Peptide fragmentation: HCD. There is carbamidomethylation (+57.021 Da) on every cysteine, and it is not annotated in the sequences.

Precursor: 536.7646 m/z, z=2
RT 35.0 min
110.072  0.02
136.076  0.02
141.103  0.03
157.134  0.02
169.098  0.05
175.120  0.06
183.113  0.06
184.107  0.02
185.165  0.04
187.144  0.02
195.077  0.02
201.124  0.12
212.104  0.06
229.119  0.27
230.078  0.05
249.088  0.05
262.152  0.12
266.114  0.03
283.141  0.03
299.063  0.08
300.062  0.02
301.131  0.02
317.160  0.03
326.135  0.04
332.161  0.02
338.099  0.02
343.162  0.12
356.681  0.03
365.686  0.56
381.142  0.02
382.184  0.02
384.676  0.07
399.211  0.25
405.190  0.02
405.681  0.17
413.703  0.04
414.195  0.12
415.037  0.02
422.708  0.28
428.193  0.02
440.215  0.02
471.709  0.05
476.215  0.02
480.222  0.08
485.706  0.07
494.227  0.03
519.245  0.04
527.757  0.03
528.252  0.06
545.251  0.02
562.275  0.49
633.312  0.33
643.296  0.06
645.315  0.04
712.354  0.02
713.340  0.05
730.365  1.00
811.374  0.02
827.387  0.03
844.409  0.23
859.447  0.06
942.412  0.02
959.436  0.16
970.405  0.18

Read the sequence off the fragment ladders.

The precursor sits at m/z 536.7646 with charge 2+, so the neutral mass is 1071.515 Da.

y ions, from the C-terminus, starting at water plus a proton (19.018):
y1 175.120: +156.102 = R
y2 262.152: +87.032 = S
y3 399.211: +137.059 = H
y4 562.275: +163.064 = Y
y5 633.312: +71.037 = A
y6 730.365: +97.053 = P
y7 844.409: +114.044 = N
y8 959.436: +115.027 = D
From the end of the y ladder to the whole peptide (MH+): 113.09 = L/I

The b series goes from the N-terminus, and its starting value is a proton (1.007):
b2 229.119: +228.112 = a gap that could be D + L/I, or E + V, or M + P
b3 343.162: +114.043 = N
b4 440.215: +97.053 = P
b 811.374: +371.159 = an open gap
From the final b ion to the full peptide (MH+, water subtracted): 243.14 = a gap that could be D + K, or R + S

The match is the peptide LDNPAYHSR. Its calculated mass is 1071.510 Da. Note that the steps do not separate L from I.

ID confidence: very high
Identified fragments: 110.072 (imm H), 136.076 (imm Y), 141.103 (internal-PA-CO), 169.098 (internal-PA), 175.120 (y1), 184.107 (internal-NP-CO), 201.124 (a2), 212.104 (internal-NP), 229.119 (b2), 230.078 (internal-DN), 262.152 (y2), 283.141 (internal-NPA), 301.131 (internal-YH), 317.160 (y5++), 326.135 (b3-NH3), 332.161 (internal-PAY), 343.162 (b3), 356.681 (y6-H2O++), 365.686 (y6++), 382.184 (y3-NH3), 399.211 (y3), 413.703 (y7-H2O++), 414.195 (y7-NH3++), 422.708 (y7++), 440.215 (b4), 471.709 (y8-NH3++), 480.222 (y8++), 494.227 (b5-NH3), 527.757 (precursor-H2O++), 528.252 (precursor-NH3++), 545.251 (y4-NH3), 562.275 (y4), 633.312 (y5), 712.354 (y6-H2O), 713.340 (y6-NH3), 730.365 (y6), 811.374 (b7), 827.387 (y7-NH3), 844.409 (y7), 942.412 (y8-NH3), 959.436 (y8)